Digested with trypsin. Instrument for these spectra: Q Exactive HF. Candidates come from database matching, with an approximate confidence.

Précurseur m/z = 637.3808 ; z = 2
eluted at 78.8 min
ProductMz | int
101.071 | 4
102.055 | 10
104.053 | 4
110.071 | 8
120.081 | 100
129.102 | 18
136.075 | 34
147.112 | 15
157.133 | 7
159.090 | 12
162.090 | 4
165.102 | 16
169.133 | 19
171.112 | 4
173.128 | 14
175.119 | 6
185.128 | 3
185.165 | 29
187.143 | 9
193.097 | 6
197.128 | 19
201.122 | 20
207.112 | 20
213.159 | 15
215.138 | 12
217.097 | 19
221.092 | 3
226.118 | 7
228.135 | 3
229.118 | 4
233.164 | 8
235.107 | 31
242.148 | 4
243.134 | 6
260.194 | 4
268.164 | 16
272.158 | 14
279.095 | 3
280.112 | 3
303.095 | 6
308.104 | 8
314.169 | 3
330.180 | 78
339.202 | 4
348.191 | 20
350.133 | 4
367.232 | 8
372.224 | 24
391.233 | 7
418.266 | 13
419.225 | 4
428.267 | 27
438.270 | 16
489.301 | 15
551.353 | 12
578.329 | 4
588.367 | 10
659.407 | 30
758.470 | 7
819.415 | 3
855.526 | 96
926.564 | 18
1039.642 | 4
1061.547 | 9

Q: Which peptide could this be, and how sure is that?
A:
1. FSLAPVAVALSAK: 0.99

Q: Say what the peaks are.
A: y(1) (147.112), y(4) (418.266), y(5) (489.301), y(6) (588.367), y(7) (659.407), y(8) (758.470), y(9) (855.526), y(9)(2+) (428.267), y(10) (926.564), y(11) (1039.642), b(2) (235.107), b(3) (348.191), b(4) (419.225), y(1)-H2O (129.102), y(2)-NH3 (201.122), b(2)-H2O (217.097), b(3)-H2O (330.180), a(2) (207.112), a(4) (391.233), int. LA-CO (157.133), int. PV-CO (169.133), int. VA (171.112), int. LA (185.128), int. PV (197.128), int. AVA (242.148), int. APV (268.164), int. SLA (272.158), int. APVA (339.202), int. PVAV (367.232), int. PVAVA (438.270), int. PVAVAL (551.353), F immonium (120.081)

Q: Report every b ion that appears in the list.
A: b2, b3 and b4.

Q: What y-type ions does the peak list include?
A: y1, y4, y5, y6, y7, y8, y9, y10 and y11.